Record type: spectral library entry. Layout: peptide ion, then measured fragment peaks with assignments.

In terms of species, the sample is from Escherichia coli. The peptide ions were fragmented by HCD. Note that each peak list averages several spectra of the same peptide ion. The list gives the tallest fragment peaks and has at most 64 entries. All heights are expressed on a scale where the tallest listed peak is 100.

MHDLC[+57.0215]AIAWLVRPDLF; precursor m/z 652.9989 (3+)
120.081[100] imm F
129.102[23]
130.065[39]
130.086[45]
132.081[27]
136.076[21]
147.113[23]
153.626[7]
157.097[15]
157.133[9]
159.092[94] imm W
166.087[19] y1+
170.060[16]
173.092[16]
175.107[28]
175.121[13]
185.092[54] int(PD-CO)
187.087[17]
187.144[21]
197.128[19]
201.123[16]
203.103[33]
211.144[8]
213.087[15] int(PD)
215.139[23]
218.150[15]
239.151[10]
253.093[9] int(HD)
255.150[9]
258.123[10] int(AW)
269.106[29] b2+
298.175[37]
326.172[12] int(PDL)
331.234[16]
339.168[7]
384.133[28] b3+
468.264[12] int(VRPD)
491.250[9] y4+
497.215[12] b4+
632.399[20]
637.283[10]
647.352[21] y5+
679.355[12]
728.284[49] b6+
745.488[24]
746.412[59] y6+
767.425[13]
816.519[26]
838.461[13]
841.370[12] b7+
859.506[48] y7+
887.560[33]
912.410[27] b8+
988.603[41]
1045.586[38] y8+
1101.685[17]
1102.693[18]
1116.621[24] y9+
Confidence in the match: 99%